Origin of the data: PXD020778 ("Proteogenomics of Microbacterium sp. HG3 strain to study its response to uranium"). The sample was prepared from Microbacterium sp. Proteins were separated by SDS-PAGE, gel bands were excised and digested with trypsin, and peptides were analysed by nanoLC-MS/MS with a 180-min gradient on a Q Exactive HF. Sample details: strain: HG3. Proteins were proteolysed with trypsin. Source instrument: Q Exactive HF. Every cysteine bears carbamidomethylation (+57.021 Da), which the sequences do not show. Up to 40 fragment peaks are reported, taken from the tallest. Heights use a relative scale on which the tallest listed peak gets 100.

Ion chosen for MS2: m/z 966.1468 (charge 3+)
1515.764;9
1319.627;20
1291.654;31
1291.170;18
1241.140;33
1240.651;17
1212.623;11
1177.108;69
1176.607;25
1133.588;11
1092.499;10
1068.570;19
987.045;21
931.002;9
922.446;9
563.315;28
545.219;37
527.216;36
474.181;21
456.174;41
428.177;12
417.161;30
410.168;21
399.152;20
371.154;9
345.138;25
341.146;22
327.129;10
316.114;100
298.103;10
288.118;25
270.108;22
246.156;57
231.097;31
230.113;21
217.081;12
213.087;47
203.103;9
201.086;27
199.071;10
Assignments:
563.315	y5
922.446	y8
987.045	y18(2+)
1068.570	y19(2+)
1176.607	y21(2+)
1291.170	y24(2+)
316.114	b3
417.161	b4
474.181	b5
545.219	b6
1515.764	y14-17
298.103	b3-18
399.152	b4-18
456.174	b5-18
527.216	b6-18
288.118	a3
199.071	int SE-18
201.086	int AE
203.103	int TT
213.087	int ET-18
217.081	int SE
230.113	int TGA
231.097	int ET
345.138	int GASE
Ranking:
- DAETGASEYIDLVLGNIGRETESTTVR (confidence 45%)
- DAETGASEYLDLVLGNIGRETESTTVR (confidence 45%)
The I/L forms fit the peaks equally well.
Observed mass: 2895.419 Da